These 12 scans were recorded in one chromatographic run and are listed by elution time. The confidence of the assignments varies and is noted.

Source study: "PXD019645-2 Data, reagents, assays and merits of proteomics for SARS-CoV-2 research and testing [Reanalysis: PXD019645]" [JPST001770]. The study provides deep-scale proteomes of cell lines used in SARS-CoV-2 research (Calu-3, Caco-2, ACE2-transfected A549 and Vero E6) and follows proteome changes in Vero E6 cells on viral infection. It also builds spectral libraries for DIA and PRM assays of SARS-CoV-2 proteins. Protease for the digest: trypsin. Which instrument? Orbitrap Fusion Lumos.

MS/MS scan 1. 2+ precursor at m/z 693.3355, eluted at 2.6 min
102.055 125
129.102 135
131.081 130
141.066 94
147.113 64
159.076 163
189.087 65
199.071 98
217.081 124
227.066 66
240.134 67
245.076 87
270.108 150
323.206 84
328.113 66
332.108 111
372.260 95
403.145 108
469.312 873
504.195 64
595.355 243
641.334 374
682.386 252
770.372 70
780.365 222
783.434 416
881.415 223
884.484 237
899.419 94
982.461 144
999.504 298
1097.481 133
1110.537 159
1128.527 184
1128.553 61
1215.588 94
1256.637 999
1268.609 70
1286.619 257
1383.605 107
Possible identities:
1. EKTQEEPPGQSR (90%)
Peaks accounted for:
102.055 125 a1
129.102 135 unknown
131.081 130 unknown
141.066 94 unknown
147.113 64 unknown
159.076 163 unknown
189.087 65 unknown
199.071 98 unknown
217.081 124 unknown
227.066 66 unknown
240.134 67 b2-H2O
245.076 87 unknown
270.108 150 unknown
323.206 84 unknown
328.113 66 unknown
332.108 111 unknown
372.260 95 unknown
403.145 108 unknown
469.312 873 unknown
504.195 64 unknown
595.355 243 unknown
641.334 374 y6
682.386 252 unknown
770.372 70 y7
780.365 222 unknown
783.434 416 unknown
881.415 223 y8-H2O
884.484 237 unknown
899.419 94 y8
982.461 144 unknown
999.504 298 unknown
1097.481 133 unknown
1110.537 159 unknown
1128.527 184 y10
1128.553 61 unknown
1215.588 94 unknown
1256.637 999 unknown
1268.609 70 unknown
1286.619 257 unknown
1383.605 107 unknown

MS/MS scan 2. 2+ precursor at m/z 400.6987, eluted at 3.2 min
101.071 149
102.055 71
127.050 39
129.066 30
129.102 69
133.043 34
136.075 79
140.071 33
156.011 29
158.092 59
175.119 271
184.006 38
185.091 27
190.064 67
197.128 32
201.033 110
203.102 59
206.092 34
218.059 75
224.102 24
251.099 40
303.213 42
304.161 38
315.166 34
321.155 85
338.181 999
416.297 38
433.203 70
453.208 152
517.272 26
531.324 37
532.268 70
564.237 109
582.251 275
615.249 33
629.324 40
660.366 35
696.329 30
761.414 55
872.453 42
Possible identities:
1. NGPVEER (99%)
Peaks accounted for:
101.071 149 unknown
102.055 71 immonium E
127.050 39 unknown
129.066 30 unknown
129.102 69 unknown
133.043 34 unknown
136.075 79 unknown
140.071 33 unknown
156.011 29 unknown
158.092 59 y1-NH3
175.119 271 y1
184.006 38 unknown
185.091 27 unknown
190.064 67 unknown
197.128 32 unknown
201.033 110 unknown
203.102 59 unknown
206.092 34 unknown
218.059 75 unknown
224.102 24 unknown
251.099 40 unknown
303.213 42 unknown
304.161 38 y2
315.166 34 y5²⁺
321.155 85 unknown
338.181 999 unknown
416.297 38 unknown
433.203 70 y3
453.208 152 unknown
517.272 26 unknown
531.324 37 unknown
532.268 70 y4
564.237 109 unknown
582.251 275 unknown
615.249 33 unknown
629.324 40 y5
660.366 35 unknown
696.329 30 unknown
761.414 55 unknown
872.453 42 unknown

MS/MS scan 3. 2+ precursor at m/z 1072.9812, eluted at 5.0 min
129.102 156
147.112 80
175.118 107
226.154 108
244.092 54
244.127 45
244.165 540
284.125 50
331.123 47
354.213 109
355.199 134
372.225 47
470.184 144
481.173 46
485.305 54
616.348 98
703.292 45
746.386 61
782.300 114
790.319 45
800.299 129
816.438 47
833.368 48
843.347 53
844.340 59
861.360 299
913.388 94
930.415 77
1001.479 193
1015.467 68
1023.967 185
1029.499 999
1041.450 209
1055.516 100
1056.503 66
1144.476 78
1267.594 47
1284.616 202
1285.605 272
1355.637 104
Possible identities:
1. KDENESSAPADGEGGSELQPK (90%)
Peaks accounted for:
129.102 156 y1-H2O
147.112 80 y1
175.118 107 unknown
226.154 108 y2-H2O
244.092 54 internal EN
244.127 45 b2
244.165 540 y2
284.125 50 internal PAD
331.123 47 internal NES
354.213 109 y3-H2O
355.199 134 y3-NH3
372.225 47 y3
470.184 144 b4-NH3
481.173 46 unknown
485.305 54 y4
616.348 98 unknown
703.292 45 b6
746.386 61 unknown
782.300 114 unknown
790.319 45 b7
800.299 129 unknown
816.438 47 unknown
833.368 48 unknown
843.347 53 b8-H2O
844.340 59 b8-NH3
861.360 299 b8
913.388 94 unknown
930.415 77 unknown
1001.479 193 y10
1015.467 68 unknown
1023.967 185 unknown
1029.499 999 unknown
1041.450 209 unknown
1055.516 100 unknown
1056.503 66 unknown
1144.476 78 b11
1267.594 47 y13-NH3
1284.616 202 y13
1285.605 272 unknown
1355.637 104 y14

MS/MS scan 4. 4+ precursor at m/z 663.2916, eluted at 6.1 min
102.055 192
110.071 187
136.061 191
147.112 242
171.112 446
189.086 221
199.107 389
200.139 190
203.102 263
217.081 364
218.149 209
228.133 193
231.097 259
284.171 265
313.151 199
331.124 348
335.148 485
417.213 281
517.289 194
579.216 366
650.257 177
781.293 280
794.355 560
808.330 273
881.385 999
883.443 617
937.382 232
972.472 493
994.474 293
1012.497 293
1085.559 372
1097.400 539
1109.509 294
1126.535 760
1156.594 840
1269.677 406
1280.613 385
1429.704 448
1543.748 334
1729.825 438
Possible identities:
1. TEEDETSEDANC[Carbamidomethyl]LALSGHDKTEAK (90%)
Peaks accounted for:
102.055 192 immonium E
110.071 187 immonium H
136.061 191 unknown
147.112 242 y1
171.112 446 unknown
189.086 221 unknown
199.107 389 unknown
200.139 190 y2-H2O
203.102 263 a2
217.081 364 unknown
218.149 209 y2
228.133 193 unknown
231.097 259 b2
284.171 265 unknown
313.151 199 unknown
331.124 348 unknown
335.148 485 unknown
417.213 281 unknown
517.289 194 unknown
579.216 366 unknown
650.257 177 unknown
781.293 280 unknown
794.355 560 unknown
808.330 273 unknown
881.385 999 unknown
883.443 617 unknown
937.382 232 unknown
972.472 493 y9
994.474 293 unknown
1012.497 293 unknown
1085.559 372 y10
1097.400 539 unknown
1109.509 294 unknown
1126.535 760 unknown
1156.594 840 y11
1269.677 406 y12
1280.613 385 unknown
1429.704 448 y13
1543.748 334 y14
1729.825 438 y16

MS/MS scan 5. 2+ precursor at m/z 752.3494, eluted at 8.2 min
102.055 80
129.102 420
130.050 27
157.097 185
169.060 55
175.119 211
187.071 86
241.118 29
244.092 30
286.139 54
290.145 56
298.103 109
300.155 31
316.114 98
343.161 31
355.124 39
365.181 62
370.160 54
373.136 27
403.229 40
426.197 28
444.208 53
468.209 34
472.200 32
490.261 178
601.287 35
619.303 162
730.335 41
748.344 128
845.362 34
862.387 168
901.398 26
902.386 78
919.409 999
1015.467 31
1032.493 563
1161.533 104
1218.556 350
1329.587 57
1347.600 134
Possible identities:
1. GVEGELGNEESLDR (99%)
Peaks accounted for:
102.055 80 immonium E
129.102 420 a2
130.050 27 unknown
157.097 185 b2
169.060 55 internal EG-H2O
175.119 211 y1
187.071 86 internal EG
241.118 29 unknown
244.092 30 internal NE
286.139 54 b3
290.145 56 y2
298.103 109 internal EGE-H2O
300.155 31 internal GEL
316.114 98 internal EGE
343.161 31 b4
355.124 39 internal NEE-H2O
365.181 62 unknown
370.160 54 unknown
373.136 27 internal NEE
403.229 40 y3
426.197 28 unknown
444.208 53 a5
468.209 34 unknown
472.200 32 b5
490.261 178 y4
601.287 35 y5-H2O
619.303 162 y5
730.335 41 y6-H2O
748.344 128 y6
845.362 34 y7-NH3
862.387 168 y7
901.398 26 y8-H2O
902.386 78 y8-NH3
919.409 999 y8
1015.467 31 y9-NH3
1032.493 563 y9
1161.533 104 y10
1218.556 350 y11
1329.587 57 b13
1347.600 134 y12

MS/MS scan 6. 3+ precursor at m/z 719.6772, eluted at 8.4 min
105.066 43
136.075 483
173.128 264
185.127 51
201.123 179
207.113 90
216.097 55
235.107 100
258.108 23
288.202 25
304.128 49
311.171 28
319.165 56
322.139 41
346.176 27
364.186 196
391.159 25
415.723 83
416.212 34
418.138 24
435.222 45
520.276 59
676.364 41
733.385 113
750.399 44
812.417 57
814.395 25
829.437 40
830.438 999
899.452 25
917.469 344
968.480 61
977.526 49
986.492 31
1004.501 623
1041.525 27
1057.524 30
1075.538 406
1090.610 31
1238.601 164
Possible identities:
1. SQQEIC[Carbamidomethyl]EQLNINHM[Oxidation]IQR (60%)
Peaks accounted for:
105.066 43 unknown
136.075 483 unknown
173.128 264 unknown
185.127 51 unknown
201.123 179 unknown
207.113 90 unknown
216.097 55 b2
235.107 100 unknown
258.108 23 unknown
288.202 25 unknown
304.128 49 unknown
311.171 28 unknown
319.165 56 unknown
322.139 41 unknown
346.176 27 unknown
364.186 196 unknown
391.159 25 unknown
415.723 83 unknown
416.212 34 unknown
418.138 24 unknown
435.222 45 unknown
520.276 59 unknown
676.364 41 unknown
733.385 113 unknown
750.399 44 y6-CH4SO
812.417 57 unknown
814.395 25 y6
829.437 40 unknown
830.438 999 unknown
899.452 25 unknown
917.469 344 unknown
968.480 61 unknown
977.526 49 y8-CH4SO
986.492 31 unknown
1004.501 623 unknown
1041.525 27 y8
1057.524 30 unknown
1075.538 406 unknown
1090.610 31 y9-CH4SO
1238.601 164 unknown

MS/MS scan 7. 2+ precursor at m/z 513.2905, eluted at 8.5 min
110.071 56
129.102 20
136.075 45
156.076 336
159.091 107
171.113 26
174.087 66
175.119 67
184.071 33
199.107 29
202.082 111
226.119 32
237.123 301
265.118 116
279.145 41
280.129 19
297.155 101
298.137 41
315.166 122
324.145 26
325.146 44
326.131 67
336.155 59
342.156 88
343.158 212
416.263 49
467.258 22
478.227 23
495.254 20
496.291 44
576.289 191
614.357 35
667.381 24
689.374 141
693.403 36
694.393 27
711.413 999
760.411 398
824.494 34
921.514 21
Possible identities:
1. NSLPTPQLR (99%)
Peaks accounted for:
110.071 56 unknown
129.102 20 unknown
136.075 45 unknown
156.076 336 unknown
159.091 107 unknown
171.113 26 internal PT-CO
174.087 66 a2
175.119 67 y1
184.071 33 b2-H2O
199.107 29 internal PT
202.082 111 b2
226.119 32 internal PQ
237.123 301 unknown
265.118 116 unknown
279.145 41 unknown
280.129 19 unknown
297.155 101 b3-H2O
298.137 41 b3-NH3
315.166 122 b3
324.145 26 unknown
325.146 44 unknown
326.131 67 unknown
336.155 59 unknown
342.156 88 unknown
343.158 212 unknown
416.263 49 y3
467.258 22 unknown
478.227 23 unknown
495.254 20 b5-H2O
496.291 44 y4-NH3
576.289 191 unknown
614.357 35 y5
667.381 24 unknown
689.374 141 unknown
693.403 36 y6-H2O
694.393 27 y6-NH3
711.413 999 y6
760.411 398 unknown
824.494 34 y7
921.514 21 unknown

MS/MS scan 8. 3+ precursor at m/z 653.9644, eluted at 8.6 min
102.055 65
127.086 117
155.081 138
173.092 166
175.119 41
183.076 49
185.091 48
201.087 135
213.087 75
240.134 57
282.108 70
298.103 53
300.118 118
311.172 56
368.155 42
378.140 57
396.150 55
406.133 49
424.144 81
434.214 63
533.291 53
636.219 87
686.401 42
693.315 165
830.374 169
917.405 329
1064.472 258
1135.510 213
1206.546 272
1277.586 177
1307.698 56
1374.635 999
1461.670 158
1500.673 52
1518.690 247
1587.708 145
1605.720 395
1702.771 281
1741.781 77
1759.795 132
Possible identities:
1. AEGPSGSPAAAFSHC[Carbamidomethyl]VC[Carbamidomethyl]VR (99%)
Peaks accounted for:
102.055 65 immonium E
127.086 117 internal GP-CO
155.081 138 internal GP
173.092 166 a2
175.119 41 y1
183.076 49 b2-H2O
185.091 48 internal PS
201.087 135 b2
213.087 75 unknown
240.134 57 internal PAA
282.108 70 unknown
298.103 53 unknown
300.118 118 unknown
311.172 56 internal PAAA
368.155 42 unknown
378.140 57 unknown
396.150 55 unknown
406.133 49 unknown
424.144 81 unknown
434.214 63 y3
533.291 53 unknown
636.219 87 unknown
686.401 42 unknown
693.315 165 y5
830.374 169 y6
917.405 329 y7
1064.472 258 y8
1135.510 213 y9
1206.546 272 y10
1277.586 177 y11
1307.698 56 unknown
1374.635 999 y12
1461.670 158 y13
1500.673 52 y14-H2O
1518.690 247 y14
1587.708 145 y15-H2O
1605.720 395 y15
1702.771 281 y16
1741.781 77 y17-H2O
1759.795 132 y17

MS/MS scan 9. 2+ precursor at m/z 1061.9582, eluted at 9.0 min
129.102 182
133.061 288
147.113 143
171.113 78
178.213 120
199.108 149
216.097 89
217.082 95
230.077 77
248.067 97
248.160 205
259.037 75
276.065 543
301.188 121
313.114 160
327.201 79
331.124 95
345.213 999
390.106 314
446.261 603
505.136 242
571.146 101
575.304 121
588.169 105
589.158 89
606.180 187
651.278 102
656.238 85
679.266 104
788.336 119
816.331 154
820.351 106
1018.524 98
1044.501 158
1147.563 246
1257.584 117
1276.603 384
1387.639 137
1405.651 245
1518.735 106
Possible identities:
1. DC[Carbamidomethyl]NDTLEEENTNLETPTK (99%)
Peaks accounted for:
129.102 182 y1-H2O
133.061 288 unknown
147.113 143 y1
171.113 78 internal TP-CO
178.213 120 unknown
199.108 149 internal TP
216.097 89 internal NT
217.082 95 internal DT
230.077 77 internal ND
248.067 97 a2
248.160 205 y2
259.037 75 unknown
276.065 543 b2
301.188 121 unknown
313.114 160 internal NDT-H2O
327.201 79 y3-H2O
331.124 95 internal NDT
345.213 999 y3
390.106 314 b3
446.261 603 y4
505.136 242 b4
571.146 101 unknown
575.304 121 y5
588.169 105 b5-H2O
589.158 89 b5-NH3
606.180 187 b5
651.278 102 unknown
656.238 85 unknown
679.266 104 unknown
788.336 119 unknown
816.331 154 unknown
820.351 106 unknown
1018.524 98 unknown
1044.501 158 unknown
1147.563 246 unknown
1257.584 117 y11-H2O
1276.603 384 unknown
1387.639 137 unknown
1405.651 245 unknown
1518.735 106 unknown

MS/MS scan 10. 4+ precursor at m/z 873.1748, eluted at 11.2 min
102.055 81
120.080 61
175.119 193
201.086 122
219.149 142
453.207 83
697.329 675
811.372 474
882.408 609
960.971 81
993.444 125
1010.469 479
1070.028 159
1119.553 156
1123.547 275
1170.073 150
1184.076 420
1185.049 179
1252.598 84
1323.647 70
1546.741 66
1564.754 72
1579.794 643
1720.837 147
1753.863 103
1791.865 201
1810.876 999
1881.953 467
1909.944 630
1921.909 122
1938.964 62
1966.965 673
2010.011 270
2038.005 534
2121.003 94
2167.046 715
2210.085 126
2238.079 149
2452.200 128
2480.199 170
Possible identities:
1. VFPVRPGSGRPEGGADSSGVGAEAELQANPFYDR (90%)
Peaks accounted for:
102.055 81 immonium E
120.080 61 immonium F
175.119 193 y1
201.086 122 internal AE
219.149 142 a2
453.207 83 y3
697.329 675 y5
811.372 474 y6
882.408 609 y7
960.971 81 unknown
993.444 125 y8-NH3
1010.469 479 y8
1070.028 159 unknown
1119.553 156 b24²⁺
1123.547 275 y9
1170.073 150 unknown
1184.076 420 b25²⁺
1185.049 179 unknown
1252.598 84 y10
1323.647 70 unknown
1546.741 66 unknown
1564.754 72 y31-H2O²⁺
1579.794 643 b16
1720.837 147 unknown
1753.863 103 b18
1791.865 201 unknown
1810.876 999 b19
1881.953 467 a20
1909.944 630 b20
1921.909 122 unknown
1938.964 62 a21
1966.965 673 b21
2010.011 270 a22
2038.005 534 b22
2121.003 94 unknown
2167.046 715 b23
2210.085 126 a24
2238.079 149 b24
2452.200 128 a26
2480.199 170 b26

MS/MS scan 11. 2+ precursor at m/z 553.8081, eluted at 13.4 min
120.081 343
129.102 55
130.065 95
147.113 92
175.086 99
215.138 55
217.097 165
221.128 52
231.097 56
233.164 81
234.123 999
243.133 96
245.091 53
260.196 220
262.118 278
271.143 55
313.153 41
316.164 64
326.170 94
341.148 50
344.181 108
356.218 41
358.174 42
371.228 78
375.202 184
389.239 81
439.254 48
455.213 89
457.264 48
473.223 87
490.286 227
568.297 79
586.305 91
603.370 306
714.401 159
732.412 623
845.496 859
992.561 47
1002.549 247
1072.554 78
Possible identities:
1. NFLELTELK (99%)
Peaks accounted for:
120.081 343 immonium F
129.102 55 y1-H2O
130.065 95 unknown
147.113 92 y1
175.086 99 unknown
215.138 55 internal LT
217.097 165 unknown
221.128 52 unknown
231.097 56 internal TE
233.164 81 unknown
234.123 999 a2
243.133 96 internal LE
245.091 53 b2-NH3
260.196 220 y2
262.118 278 b2
271.143 55 unknown
313.153 41 unknown
316.164 64 unknown
326.170 94 internal ELT-H2O
341.148 50 unknown
344.181 108 internal ELT
356.218 41 internal LEL
358.174 42 b3-NH3
371.228 78 y3-H2O
375.202 184 b3
389.239 81 y3
439.254 48 unknown
455.213 89 unknown
457.264 48 internal LELT
473.223 87 internal ELTE
490.286 227 y4
568.297 79 unknown
586.305 91 unknown
603.370 306 y5
714.401 159 y6-H2O
732.412 623 y6
845.496 859 y7
992.561 47 y8
1002.549 247 unknown
1072.554 78 unknown

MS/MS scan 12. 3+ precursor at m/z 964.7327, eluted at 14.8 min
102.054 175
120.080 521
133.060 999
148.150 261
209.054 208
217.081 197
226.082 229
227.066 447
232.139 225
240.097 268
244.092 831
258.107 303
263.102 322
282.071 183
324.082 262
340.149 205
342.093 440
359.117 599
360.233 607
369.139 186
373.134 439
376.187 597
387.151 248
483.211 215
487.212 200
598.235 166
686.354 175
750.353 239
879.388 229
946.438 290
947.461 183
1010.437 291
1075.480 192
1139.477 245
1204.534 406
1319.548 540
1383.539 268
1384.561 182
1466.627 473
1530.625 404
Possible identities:
1. DQDEQEELDFLFDEEMEQM[Oxidation]DGRK (90%)
Peaks accounted for:
102.054 175 immonium E
120.080 521 immonium F
133.060 999 unknown
148.150 261 unknown
209.054 208 unknown
217.081 197 unknown
226.082 229 b2-H2O
227.066 447 b2-NH3
232.139 225 unknown
240.097 268 unknown
244.092 831 b2
258.107 303 unknown
263.102 322 unknown
282.071 183 unknown
324.082 262 unknown
340.149 205 unknown
342.093 440 b3-NH3
359.117 599 b3
360.233 607 y3
369.139 186 internal EQE-H2O
373.134 439 internal QDE
376.187 597 internal LDF
387.151 248 internal EQE
483.211 215 unknown
487.212 200 unknown
598.235 166 unknown
686.354 175 y6-CH4SO
750.353 239 y6
879.388 229 y7
946.438 290 y8-CH4SO
947.461 183 unknown
1010.437 291 y8
1075.480 192 y9-CH4SO
1139.477 245 y9
1204.534 406 unknown
1319.548 540 y11-CH4SO
1383.539 268 y11
1384.561 182 unknown
1466.627 473 unknown
1530.625 404 y12